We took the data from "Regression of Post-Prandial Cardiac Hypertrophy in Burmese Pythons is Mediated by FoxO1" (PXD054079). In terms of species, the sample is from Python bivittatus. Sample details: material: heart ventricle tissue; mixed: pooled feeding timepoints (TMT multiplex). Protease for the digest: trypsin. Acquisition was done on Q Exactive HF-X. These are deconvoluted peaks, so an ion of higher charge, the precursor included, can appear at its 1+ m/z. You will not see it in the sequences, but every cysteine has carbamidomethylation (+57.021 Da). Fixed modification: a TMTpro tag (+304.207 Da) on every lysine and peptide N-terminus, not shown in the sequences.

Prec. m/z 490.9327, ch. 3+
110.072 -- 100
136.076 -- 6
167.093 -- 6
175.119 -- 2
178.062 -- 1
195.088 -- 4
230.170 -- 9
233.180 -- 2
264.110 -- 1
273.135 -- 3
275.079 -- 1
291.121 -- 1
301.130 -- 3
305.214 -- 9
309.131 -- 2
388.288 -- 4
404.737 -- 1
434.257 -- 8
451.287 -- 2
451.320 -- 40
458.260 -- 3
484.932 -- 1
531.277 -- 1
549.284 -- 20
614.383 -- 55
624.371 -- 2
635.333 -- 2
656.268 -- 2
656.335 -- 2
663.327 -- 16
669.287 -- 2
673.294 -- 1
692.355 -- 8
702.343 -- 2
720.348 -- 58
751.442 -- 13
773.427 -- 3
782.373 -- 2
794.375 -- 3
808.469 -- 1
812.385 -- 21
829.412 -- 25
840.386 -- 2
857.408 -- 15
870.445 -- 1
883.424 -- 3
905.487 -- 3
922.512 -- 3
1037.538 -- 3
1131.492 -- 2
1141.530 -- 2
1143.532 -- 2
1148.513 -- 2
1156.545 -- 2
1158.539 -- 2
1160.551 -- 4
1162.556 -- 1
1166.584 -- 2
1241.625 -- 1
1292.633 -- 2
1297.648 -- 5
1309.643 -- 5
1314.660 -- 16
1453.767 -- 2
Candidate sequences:
  EDNGHYK [0.99]
Modifications: only the fixed ones | Molecular formula: C52[13C]14H101N13[15N]4O20 | Calculated monoisotopic mass: 1469.7760 Da | Precursor error: +0.2 ppm | Share of listed intensity explained: 78% | Backbone bonds with an ion: 6 of 6 | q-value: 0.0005 | Protein: Myosin-binding protein C, cardiac-type-like (LOC103067958, A0A9F2R9T7) | Protein positions: 528-534 | Observed mass: 1469.776 Da | Order taken from the database: none
Peak annotations: 110.072 -> immonium H, 136.076 -> immonium Y, 167.093 -> internal-GH-CO, 195.088 -> internal-GH, 273.135 -> internal-HY-CO, 301.130 -> internal-HY, 305.214 -> intact tag, 309.131 -> internal-NGH, 404.737 -> y4++, 434.257 -> b1, 451.320 -> y1, 484.932 -> precursor-H2O+++, 531.277 -> b2-H2O, 549.284 -> b2, 614.383 -> y2, 635.333 -> a3, 663.327 -> b3, 692.355 -> a4, 702.343 -> b4-H2O, 720.348 -> b4, 751.442 -> y3, 808.469 -> y4, 829.412 -> a5, 840.386 -> b5-NH3, 857.408 -> b5, 905.487 -> y5-NH3, 922.512 -> y5, 1037.538 -> y6